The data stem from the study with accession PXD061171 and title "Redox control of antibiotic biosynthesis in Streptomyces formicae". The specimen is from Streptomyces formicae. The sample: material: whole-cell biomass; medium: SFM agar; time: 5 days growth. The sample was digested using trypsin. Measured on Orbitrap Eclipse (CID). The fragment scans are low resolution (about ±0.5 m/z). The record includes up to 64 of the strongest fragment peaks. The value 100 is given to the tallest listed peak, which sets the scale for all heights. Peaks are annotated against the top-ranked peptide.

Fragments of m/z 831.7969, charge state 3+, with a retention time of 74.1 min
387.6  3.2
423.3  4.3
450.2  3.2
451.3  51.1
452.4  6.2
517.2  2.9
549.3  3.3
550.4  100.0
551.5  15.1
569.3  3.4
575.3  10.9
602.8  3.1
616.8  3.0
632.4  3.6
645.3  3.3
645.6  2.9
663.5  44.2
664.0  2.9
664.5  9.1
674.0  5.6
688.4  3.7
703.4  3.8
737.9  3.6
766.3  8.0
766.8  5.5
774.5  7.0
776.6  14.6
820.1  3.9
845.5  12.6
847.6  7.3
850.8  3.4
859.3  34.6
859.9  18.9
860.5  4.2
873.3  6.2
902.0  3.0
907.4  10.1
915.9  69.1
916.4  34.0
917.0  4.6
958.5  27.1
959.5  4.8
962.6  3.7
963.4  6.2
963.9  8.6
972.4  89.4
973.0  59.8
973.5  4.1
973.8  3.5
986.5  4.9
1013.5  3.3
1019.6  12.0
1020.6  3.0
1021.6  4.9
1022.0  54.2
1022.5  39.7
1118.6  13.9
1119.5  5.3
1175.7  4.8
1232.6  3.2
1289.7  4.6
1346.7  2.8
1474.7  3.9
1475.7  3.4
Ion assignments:
y1 +K[TMTpro] 451.3
y2 +V 550.4
y3 +I 663.5
y4 +L 776.6
y5 +A 847.6
y6 +D 962.6
y7 +G 1019.6
y9^2+ +GQ 602.8
y12^2+ +GGG 688.4
b4 575.3
b5 +G 632.4
b6 +A 703.4
b7 +A 774.5
b8 +A 845.5
b9 +L 958.5
b10 +C[Carbamidomethyl] 1118.6
b11 +G 1175.7
b12 +G 1232.6
b12^2+ 616.8
b13 +G 1289.7
b14 +G 1346.7
b14^2+ 674.0
b15 +Q 1474.7
b15^2+ 737.9
b16^2+ +G 766.3
b18^2+ +DA 859.3
b19^2+ +L 915.9
b20^2+ +I 972.4
b21^2+ +V 1022.0
b19-H2O^2+ or b19-NH3^2+ 907.4
b20-H2O^2+ or b20-NH3^2+ 963.9
y1 isotope 452.4
y2 isotope 551.5
b9 isotope 959.5
y7 isotope 1020.6
b10 isotope 1119.5
b15 isotope 1475.7
Sequences that fit:
1) [TMTpro]-GGGVGAAALC[Carbamidomethyl]GGGGQGDALIVK[TMTpro]: 99%
Calculated mass: 2492.3666 Da
Precursor mass error: +0.9 ppm
Share of listed intensity explained: 73%
From protein: Probable acetyl-CoA acetyltransferase (KY5_5517, A0A291QGG5)
Organism: Streptomyces formicae
Neutral mass: 2492.369 Da
Order not fixed by the main ion series: G1-V4